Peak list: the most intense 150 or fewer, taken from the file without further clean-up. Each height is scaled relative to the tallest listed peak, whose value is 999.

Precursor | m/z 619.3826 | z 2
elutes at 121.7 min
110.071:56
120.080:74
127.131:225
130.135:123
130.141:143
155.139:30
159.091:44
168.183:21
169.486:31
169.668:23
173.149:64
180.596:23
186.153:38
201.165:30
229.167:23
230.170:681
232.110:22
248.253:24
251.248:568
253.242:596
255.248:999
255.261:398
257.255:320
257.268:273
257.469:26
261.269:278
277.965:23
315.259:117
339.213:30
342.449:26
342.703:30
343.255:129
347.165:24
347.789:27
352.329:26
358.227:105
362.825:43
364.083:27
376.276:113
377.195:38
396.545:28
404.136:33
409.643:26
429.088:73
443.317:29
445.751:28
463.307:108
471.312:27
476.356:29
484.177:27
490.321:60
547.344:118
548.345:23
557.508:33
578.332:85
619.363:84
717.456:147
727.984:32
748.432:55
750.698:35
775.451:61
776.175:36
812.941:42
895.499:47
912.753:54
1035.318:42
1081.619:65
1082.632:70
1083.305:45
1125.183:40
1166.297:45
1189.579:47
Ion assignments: immonium F at 120.080; reporter ion at 127.131; reporter ion at 130.135; reporter ion at 130.141; intact tag at 230.170; a1 at 315.259; b1 at 343.255; y1 at 376.276; y2 at 463.307; b2 at 490.321; b3 at 547.344; b3 iso1 at 548.345; y3 at 578.332; y5 at 748.432; b5 at 775.451; y6 at 895.499
Call: (tmt)-LFGIDSK(tmt)
Estimated probability: 0.90
Other candidates: none in contention
PTMs: a TMT 6/10/11-plex tag on the N-terminus and a TMT 6/10/11-plex tag on K7
Chemical formula: C52[13C]8H98N10[15N]2O15
Precursor mass error: +1.8 ppm
Intensity explained: 29%
Bonds covered: 6 of 6
Protein match: ER membrane protein complex subunit 1 (A0A3Q2C949)
Residues: 526-532
Precursor neutral mass: 1236.751 Da
Order not shown by the fragments: none

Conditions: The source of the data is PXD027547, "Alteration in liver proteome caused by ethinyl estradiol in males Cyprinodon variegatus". The specimen is from Cyprinodon variegatus. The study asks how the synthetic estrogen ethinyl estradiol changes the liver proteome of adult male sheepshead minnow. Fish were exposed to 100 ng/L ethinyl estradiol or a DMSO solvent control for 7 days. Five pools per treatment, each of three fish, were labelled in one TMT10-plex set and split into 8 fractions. Conditions of this sample: run type: fraction series; material: liver; sex: male; TMT mix: 5 ethinyl estradiol 100 ng/L pools and 5 solvent control (DMSO) pools; time: 7 days exposure. The protease used was trypsin. Which instrument? LTQ Orbitrap Elite.